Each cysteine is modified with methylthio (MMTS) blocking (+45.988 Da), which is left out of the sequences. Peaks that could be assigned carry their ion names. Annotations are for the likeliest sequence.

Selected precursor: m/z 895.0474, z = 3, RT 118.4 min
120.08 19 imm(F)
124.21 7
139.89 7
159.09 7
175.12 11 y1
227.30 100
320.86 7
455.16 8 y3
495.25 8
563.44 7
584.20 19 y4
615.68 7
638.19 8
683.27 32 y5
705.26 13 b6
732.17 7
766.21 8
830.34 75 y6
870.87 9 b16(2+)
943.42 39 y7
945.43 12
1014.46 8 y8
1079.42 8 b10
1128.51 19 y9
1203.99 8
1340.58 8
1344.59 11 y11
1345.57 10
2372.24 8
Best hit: GCTM(ox)LHPGYGFLSENALFVEMCR - near certain, 99%
Formula: C115H175N29O33S6
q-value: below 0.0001
Measured neutral mass: 2682.120 Da
Order not shown by the fragments: G1-H6, P7-G10, F11-L12, S13-E14, M21-C22

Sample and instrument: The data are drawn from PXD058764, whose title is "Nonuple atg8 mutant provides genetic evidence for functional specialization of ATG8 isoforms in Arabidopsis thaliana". Organism(s): Arabidopsis thaliana. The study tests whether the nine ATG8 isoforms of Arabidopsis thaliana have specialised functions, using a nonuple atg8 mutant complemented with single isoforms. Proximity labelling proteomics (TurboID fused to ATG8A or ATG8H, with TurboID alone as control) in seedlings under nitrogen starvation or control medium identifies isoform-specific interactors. Sample conditions: strain: Col-0; material: seedlings, 7-day-old; extract: streptavidin pull-down of biotinylated proteins, on-bead trypsin digest. The peptides come from proteins digested with trypsin. Instrument: Orbitrap Exploris 480 (fragmentation by HCD).